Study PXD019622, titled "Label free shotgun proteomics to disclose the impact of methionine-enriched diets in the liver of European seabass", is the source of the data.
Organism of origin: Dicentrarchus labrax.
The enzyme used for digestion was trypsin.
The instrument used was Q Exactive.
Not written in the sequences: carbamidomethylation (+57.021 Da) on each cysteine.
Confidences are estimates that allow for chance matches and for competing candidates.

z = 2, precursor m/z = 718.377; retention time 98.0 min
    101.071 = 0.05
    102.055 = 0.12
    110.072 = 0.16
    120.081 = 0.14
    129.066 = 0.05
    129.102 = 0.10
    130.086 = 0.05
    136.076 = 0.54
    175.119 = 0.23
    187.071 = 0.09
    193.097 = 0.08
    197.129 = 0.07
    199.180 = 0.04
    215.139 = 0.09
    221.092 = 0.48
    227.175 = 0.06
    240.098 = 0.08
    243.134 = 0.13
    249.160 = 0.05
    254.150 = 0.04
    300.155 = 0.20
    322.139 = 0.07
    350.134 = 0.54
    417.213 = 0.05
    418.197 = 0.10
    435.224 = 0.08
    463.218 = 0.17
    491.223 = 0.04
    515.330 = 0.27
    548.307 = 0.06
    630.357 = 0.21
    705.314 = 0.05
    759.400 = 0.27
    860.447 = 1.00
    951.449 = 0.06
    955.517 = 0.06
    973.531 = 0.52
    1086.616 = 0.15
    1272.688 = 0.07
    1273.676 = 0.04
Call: YGELLTEDNLIR [99%]
Modifications: none | Calculated mass: 1434.7355 Da | Matched intensity: 83% | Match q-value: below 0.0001
Matched peaks: 175.119 (y1), 515.330 (y4), 630.357 (y5), 759.400 (y6), 860.447 (y7), 973.531 (y8), 1086.616 (y9), 1272.688 (y11), 221.092 (b2), 350.134 (b3), 463.218 (b4), 955.517 (y8-H2O), 193.097 (a2), 322.139 (a3), 435.224 (a4), 187.071 (GE internal), 197.129 (LT-H2O internal), 199.180 (LL-CO internal), 215.139 (LT internal), 227.175 (LL internal), 243.134 (EL internal), 300.155 (GEL internal), 102.055 (immonium E), 136.076 (immonium Y)